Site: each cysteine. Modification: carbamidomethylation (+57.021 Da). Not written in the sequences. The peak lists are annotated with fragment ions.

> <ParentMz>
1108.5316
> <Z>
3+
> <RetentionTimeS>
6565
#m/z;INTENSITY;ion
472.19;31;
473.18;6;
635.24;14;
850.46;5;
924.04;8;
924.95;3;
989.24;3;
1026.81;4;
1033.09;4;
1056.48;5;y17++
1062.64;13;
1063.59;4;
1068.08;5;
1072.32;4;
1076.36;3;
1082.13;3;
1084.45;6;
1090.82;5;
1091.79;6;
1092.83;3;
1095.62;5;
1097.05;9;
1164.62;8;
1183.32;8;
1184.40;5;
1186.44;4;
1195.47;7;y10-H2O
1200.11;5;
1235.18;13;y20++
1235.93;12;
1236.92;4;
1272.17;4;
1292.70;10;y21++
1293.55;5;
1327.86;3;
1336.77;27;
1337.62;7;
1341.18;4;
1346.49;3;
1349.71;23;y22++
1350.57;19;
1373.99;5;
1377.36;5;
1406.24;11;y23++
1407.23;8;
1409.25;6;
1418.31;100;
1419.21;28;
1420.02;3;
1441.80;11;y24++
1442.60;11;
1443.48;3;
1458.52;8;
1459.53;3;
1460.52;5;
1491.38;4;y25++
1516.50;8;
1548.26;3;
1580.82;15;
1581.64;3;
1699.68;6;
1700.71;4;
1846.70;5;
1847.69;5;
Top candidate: VEIVAINDPFIDLNYMVYMFQYDSTHGK isolated at M+1
P(correct): 85%
Lower-ranked matches: none of these (prob. 15%)
Formula: C153H224N34O45S2 | Backbone bonds with an ion: 7 of 27 | Measured neutral mass: 3322.573 Da (M+1 peak) | Order taken from the database: V1-I3, P9-I11, D12-K28

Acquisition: The protease here was trypsin. Precursors were fragmented using CID. MS2 resolution: low (0.5 m/z tolerance).